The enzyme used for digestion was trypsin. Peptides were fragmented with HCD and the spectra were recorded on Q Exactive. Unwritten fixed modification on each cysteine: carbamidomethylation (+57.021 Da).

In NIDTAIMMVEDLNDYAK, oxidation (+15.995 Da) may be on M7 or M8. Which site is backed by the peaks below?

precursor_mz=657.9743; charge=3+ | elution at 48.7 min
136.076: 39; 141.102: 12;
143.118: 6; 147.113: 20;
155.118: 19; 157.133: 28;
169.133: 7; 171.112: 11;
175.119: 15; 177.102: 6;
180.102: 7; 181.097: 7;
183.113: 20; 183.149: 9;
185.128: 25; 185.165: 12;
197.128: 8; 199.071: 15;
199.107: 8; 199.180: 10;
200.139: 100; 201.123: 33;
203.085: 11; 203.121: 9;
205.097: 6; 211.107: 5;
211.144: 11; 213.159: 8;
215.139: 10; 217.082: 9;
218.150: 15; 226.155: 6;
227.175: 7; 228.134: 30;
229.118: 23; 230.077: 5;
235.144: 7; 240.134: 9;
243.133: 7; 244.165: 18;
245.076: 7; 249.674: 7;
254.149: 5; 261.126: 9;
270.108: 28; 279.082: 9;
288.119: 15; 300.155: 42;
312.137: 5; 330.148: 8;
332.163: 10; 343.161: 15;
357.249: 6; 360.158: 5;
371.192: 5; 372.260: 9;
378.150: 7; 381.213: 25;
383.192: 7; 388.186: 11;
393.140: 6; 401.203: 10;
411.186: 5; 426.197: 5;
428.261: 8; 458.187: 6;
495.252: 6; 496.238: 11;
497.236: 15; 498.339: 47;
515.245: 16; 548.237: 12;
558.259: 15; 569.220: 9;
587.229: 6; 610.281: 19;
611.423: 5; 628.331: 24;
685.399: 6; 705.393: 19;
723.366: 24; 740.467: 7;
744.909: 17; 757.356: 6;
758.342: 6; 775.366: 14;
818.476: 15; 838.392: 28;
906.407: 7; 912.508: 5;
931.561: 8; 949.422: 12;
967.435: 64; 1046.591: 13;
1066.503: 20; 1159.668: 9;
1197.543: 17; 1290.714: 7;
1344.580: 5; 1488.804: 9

Site assignment: M7 (NIDTAIM[Oxidation]MVEDLNDYAK). b7 at 775.366 and y10 at 1197.543: consistent with M7, not with M8.

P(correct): 99%
Assigned peaks:
147.11	y1 +K
218.15	y2 +A
381.21	y3 +Y
496.24	y4 +D
610.28	y5 +N
723.37	y6 +L
838.39	y7 +D
967.44	y8 +E
1066.50	y9 +V
1197.54	y10 +M
1344.58	y11 +M[Oxidation]
228.13	b2 +NI
343.16	b3 +D
515.25	b5 +TA
628.33	b6 +I
775.37	b7 +M[Oxidation]
906.41	b8 +M
201.12	y2-NH3
411.19	y7-NH3²⁺
949.42	y8-H2O
211.11	b2-NH3
426.20	b4-H2O
497.24	b5-H2O
757.36	b7-H2O
758.34	b7-NH3
200.14	a2
157.13	internal-AI-CO
185.13	internal-AI
199.07	internal-DT-H2O
217.08	internal-DT
229.12	internal-ID
230.08	internal-ND
245.08	internal-ED
261.13	internal-IM[Oxidation]
270.11	internal-DTA-H2O
279.08	internal-M[Oxidation]M
288.12	internal-DTA
332.16	internal-AIM[Oxidation]
360.16	internal-MVE
378.15	internal-M[Oxidation]MV
393.14	internal-NDY
401.20	internal-IDTA
458.19	internal-DLND
136.08	imm Y